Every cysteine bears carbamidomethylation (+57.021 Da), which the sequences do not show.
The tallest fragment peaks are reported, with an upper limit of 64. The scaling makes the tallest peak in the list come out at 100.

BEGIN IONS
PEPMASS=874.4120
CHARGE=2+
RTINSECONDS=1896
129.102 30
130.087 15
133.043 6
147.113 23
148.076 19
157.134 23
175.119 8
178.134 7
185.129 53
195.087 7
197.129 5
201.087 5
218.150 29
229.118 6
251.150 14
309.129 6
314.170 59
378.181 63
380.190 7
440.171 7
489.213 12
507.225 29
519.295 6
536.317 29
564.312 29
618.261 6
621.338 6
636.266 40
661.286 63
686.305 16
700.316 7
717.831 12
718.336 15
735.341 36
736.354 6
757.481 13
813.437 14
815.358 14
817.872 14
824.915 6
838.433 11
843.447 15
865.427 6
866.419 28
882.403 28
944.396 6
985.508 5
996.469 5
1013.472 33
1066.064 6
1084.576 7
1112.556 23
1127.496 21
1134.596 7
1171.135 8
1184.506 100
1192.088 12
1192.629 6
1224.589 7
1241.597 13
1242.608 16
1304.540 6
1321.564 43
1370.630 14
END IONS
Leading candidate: LAELHGNMFVEECAK (0.99)
PTMs: only the fixed ones
Elemental formula: C75H118N20O24S2
Calculated monoisotopic mass: 1746.8069 Da
Mass error: +1.4 ppm
Intensity explained: 79%
Backbone bonds with an ion: 13 of 14
From protein: NAD-dependent protein deacylase sirtuin-6 (SIRT6, Q8N6T7)
Protein positions: 129-143
Ions assigned:
y1-H2O: 129.102
y1-NH3: 130.087
imm(C(cam)): 133.043
y1: 147.113
a2: 157.134
b2: 185.129
internal HG: 195.087
internal AE: 201.087
y2: 218.150
internal VE: 229.118
internal LH: 251.150
internal HGN: 309.129
b3: 314.170
y3: 378.181
internal ELH: 380.190
internal HGNM: 440.171
y4-H2O: 489.213
y4: 507.225
a5: 536.317
b5: 564.312
y5-H2O: 618.261
b6: 621.338
y5: 636.266
y11^2: 661.286
y12^2: 717.831
y12^2 M+1: 718.336
y6: 735.341
y14^2: 817.872
b8: 866.419
y7: 882.403
b9-NH3: 996.469
b10: 1112.556
y9: 1127.496
y10: 1184.506
b11: 1241.597
b11 M+1: 1242.608
y11-NH3: 1304.540
y11: 1321.564
b12: 1370.630

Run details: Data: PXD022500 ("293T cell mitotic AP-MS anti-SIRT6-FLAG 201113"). Sampled organism(s): Homo sapiens. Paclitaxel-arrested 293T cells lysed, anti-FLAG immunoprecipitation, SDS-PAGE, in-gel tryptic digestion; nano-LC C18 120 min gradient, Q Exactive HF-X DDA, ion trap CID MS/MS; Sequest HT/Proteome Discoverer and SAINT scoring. Sample conditions: strain: HEK293T; material: cells; treatment: paclitaxel (mitotic arrest); time: mitosis; medium: DMEM with 10% fetal bovine serum; extract: anti-FLAG immunoprecipitation, in-gel digest. The digesting enzyme was trypsin. Fragmentation: HCD.